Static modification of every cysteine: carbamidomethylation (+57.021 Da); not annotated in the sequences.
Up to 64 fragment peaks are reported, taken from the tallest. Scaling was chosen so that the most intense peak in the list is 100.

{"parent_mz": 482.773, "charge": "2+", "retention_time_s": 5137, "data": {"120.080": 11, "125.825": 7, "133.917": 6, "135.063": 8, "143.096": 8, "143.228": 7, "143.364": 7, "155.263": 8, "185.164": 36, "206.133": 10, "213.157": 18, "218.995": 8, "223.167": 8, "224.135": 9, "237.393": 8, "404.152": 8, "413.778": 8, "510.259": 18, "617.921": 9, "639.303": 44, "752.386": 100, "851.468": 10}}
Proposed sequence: LVIEEAER[Label:13C(6)], firm
Modifications: a heavy SILAC label on R8 | Formula: C35[13C]6H71N11O15 | Calculated mass: 963.5332 Da | Bonds covered: 4 of 7 | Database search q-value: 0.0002 | Protein match: T-complex protein 1 subunit delta (CCT4, P50991) | Residues: 396-403 | Observed mass: 963.531 Da
Assignments: y4 510.259, y5 639.303, y6 752.386, y7 851.468, b2 213.157, a2 185.164

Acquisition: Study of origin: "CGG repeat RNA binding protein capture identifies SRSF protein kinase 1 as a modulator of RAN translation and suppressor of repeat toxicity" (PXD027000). Biological source: Homo sapiens. Proteolysis was carried out with trypsin. Setup: Orbitrap Fusion, HCD.